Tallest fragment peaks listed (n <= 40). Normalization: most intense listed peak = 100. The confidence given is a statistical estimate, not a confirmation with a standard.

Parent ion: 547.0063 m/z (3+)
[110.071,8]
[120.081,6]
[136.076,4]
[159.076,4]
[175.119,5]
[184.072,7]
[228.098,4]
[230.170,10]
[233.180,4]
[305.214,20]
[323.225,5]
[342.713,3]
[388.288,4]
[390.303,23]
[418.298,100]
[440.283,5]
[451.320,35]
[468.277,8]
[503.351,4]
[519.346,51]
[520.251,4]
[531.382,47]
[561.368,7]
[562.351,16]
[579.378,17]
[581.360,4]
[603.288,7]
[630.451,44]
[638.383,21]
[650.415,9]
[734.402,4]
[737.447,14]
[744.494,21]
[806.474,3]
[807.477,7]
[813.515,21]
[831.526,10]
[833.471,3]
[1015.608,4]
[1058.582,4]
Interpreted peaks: 159.076 internal SA, 305.214 tag ion, 390.303 a(1), 418.298 b(1), 451.320 y(1), 531.382 b(2), 561.368 y(2)-H2O, 562.351 y(2)-NH3, 579.378 y(2), 630.451 b(3), 650.415 y(3), 737.447 y(4), 744.494 b(4), 813.515 b(5)-H2O, 831.526 b(5)
Match: (+304.21)-ILVNSASAQK(+304.21) (confident, 99%)
Mass error: +0.6 ppm; Backbone bonds with an ion: 9 of 9; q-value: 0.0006; Neutral mass: 1637.997 Da; Stretches of unproven order: none

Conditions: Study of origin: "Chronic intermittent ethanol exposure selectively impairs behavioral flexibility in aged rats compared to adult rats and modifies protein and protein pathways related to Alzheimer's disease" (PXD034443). This one is from Rattus norvegicus. Experimental condition: material: hippocampus; time: young adult (8 weeks old at start); tmt mix: ethanol gavage and water gavage rats; fraction: 18. The protein sample was treated with trypsin for digestion. Tandem mass spectra were obtained on Q Exactive HF.